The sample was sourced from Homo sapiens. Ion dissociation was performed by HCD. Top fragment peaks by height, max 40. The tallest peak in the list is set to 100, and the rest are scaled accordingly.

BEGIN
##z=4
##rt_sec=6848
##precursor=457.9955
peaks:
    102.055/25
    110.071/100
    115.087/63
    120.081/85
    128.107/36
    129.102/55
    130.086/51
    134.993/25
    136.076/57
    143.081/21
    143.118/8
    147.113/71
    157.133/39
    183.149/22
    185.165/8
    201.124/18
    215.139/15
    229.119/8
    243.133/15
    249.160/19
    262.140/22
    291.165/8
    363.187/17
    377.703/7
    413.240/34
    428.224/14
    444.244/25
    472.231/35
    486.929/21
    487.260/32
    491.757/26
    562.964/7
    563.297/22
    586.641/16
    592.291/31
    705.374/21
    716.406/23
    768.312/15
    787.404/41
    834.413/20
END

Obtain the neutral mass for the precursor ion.
The m/z less the proton mass (1.00728), all multiplied by 4, is 1827.953 Da.

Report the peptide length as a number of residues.
16 residues.

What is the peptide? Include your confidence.
AAIDARIFHELTQTDK
Assignment confidence: 99%

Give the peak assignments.
  110.071 H immonium
  120.081 F immonium
  147.113 y1
  115.087 a2
  129.102 y1-H2O
  130.086 y1-NH3
  787.404 y13 2+
  487.260 y12 3+ isotope
  592.291 y5
  102.055 E immonium
  444.244 internal-LTQT
  262.140 y2
  143.081 b2
  705.374 y6
  486.929 y12 3+
  834.413 y7
  201.124 internal-ID-CO
  363.187 y3
  586.641 y15 3+
  215.139 internal-LT
  243.133 internal-EL
  229.119 internal-ID
  562.964 y14 3+

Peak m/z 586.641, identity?
m/z: 586.641 | Ion: y15 3+ | Description: the last 15 residues (AIDARIFHELTQTDK), charge 3+